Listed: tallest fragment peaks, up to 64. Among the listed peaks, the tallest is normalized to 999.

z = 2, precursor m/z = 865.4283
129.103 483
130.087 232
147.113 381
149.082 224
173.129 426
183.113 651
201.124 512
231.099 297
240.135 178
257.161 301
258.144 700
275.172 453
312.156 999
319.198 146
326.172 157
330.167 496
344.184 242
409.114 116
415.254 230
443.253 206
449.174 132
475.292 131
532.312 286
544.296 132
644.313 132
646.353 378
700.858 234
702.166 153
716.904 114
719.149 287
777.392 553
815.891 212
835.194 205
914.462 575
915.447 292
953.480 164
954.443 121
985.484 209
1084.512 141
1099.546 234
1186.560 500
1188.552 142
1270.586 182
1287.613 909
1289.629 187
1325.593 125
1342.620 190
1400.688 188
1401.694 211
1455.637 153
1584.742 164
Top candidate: VTELTSNAHMNGSIQK
Est. probability: 99%
Molecular formula: C71H120N22O26S
Error: -2.6 ppm
Intensity explained: 83%
Species: Plasmodium falciparum
Precursor neutral mass: 1728.842 Da
Stretches of unproven order: none
Identified fragments: 147.113 [y1 +K]; 275.172 [y2 +Q]; 475.292 [y4 +SI]; 532.312 [y5 +G]; 646.353 [y6 +N]; 777.392 [y7 +M]; 914.462 [y8 +H]; 985.484 [y9 +A]; 1099.546 [y10 +N]; 1186.560 [y11 +S]; 1287.613 [y12 +T]; 644.313 [y12²⁺]; 1400.688 [y13 +L]; 700.858 [y13²⁺]; 815.891 [y15²⁺ +TE]; 201.124 [b2 +VT]; 330.167 [b3 +E]; 443.253 [b4 +L]; 544.296 [b5 +T]; 953.480 [b9]; 1084.512 [b10 +M]; 1342.620 [b13 +NGS]; 129.103 [y1-H2O]; 130.087 [y1-NH3]; 257.161 [y2-H2O]; 258.144 [y2-NH3]; 1270.586 [y12-NH3]; 183.113 [b2-H2O]; 312.156 [b3-H2O]; 1325.593 [b13-NH3]; 173.129 [a2]; 415.254 [a4]; 231.099 [internal TE]; 326.172 [internal TEL-H2O]; 344.184 [internal TEL]; 1401.694 [y13 isotope]

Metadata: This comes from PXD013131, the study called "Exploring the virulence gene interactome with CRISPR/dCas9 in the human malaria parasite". Organism of origin: Plasmodium falciparum 3D7. Experimental condition: strain: 3D7. Protease used: trypsin. Data were collected with HCD fragmentation on Q Exactive HF-X.